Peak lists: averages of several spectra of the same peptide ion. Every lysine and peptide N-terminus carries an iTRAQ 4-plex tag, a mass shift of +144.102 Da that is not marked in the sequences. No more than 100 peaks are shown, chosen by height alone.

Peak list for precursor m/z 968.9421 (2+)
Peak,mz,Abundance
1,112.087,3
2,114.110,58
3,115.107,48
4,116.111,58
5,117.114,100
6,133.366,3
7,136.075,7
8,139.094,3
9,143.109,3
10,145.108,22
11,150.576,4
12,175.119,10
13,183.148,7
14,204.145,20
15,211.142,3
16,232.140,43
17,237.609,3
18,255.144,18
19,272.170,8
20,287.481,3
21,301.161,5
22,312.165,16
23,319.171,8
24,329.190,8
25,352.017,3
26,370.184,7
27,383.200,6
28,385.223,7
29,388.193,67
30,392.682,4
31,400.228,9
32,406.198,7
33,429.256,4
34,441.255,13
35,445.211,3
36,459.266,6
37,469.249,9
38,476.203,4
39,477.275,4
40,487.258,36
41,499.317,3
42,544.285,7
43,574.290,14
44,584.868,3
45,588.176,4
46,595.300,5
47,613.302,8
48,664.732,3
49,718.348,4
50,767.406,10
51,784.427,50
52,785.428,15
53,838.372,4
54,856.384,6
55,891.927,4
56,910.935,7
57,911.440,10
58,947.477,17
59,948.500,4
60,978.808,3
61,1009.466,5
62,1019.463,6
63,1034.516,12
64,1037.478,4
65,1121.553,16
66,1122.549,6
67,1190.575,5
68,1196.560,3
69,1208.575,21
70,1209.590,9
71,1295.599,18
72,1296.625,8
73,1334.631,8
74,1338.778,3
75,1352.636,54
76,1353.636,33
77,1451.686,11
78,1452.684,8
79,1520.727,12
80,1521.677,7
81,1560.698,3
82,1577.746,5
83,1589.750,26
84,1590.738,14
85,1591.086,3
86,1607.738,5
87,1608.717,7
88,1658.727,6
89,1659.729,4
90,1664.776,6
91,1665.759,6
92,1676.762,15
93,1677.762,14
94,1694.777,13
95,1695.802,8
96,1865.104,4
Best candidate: SSS[Phospho]VGSSSSYPISSAGPR
Conf.: good, 95%
Theoretical neutral mass: 1935.8697 Da; From protein: Plectin (Plec, Q9QXS1); Taxon: Mus musculus; Stretches of unproven order: P11-I12
Peak identities:
reporter 117.114
b3-H3PO4 388.193
reporter 114.110
reporter 116.111
y14 1352.636
y8 784.427
reporter 115.107
b1 232.140
y5 487.258
y14 13C 1353.636
cleaved tag 145.108
y12 1208.575
a1 204.145
y2-NH3 255.144
y13 1295.599
y9 947.477
y11 1121.553
y3-NH3 312.165
y8 13C 785.428
y6 574.290
y16-H3PO4 1520.727
y10 1034.516
y15 1451.686
y1 175.119
y8-NH3 767.406
y12 13C 1209.590
y5-H2O 469.249
y4 400.228
y15 13C 1452.684
b2 319.171
y14-H2O 1334.631
y2 272.170
y3 329.190
internal-PI-CO 183.148
y17-H3PO4 13C 1608.717
Y immonium 136.075
b5-H3PO4 544.285
b17-H3PO4 1664.776
y4-NH3 383.200
b17-H3PO4 13C 1665.759
y11 13C 1122.549
y12-H2O 1190.575
y17-H3PO4 1607.738
b2-H2O 301.161
b7-H3PO4 718.348
R-NH3 immonium 112.087
internal-PI 211.142

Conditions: The sample under study is from Mus musculus. Fragmentation | HCD.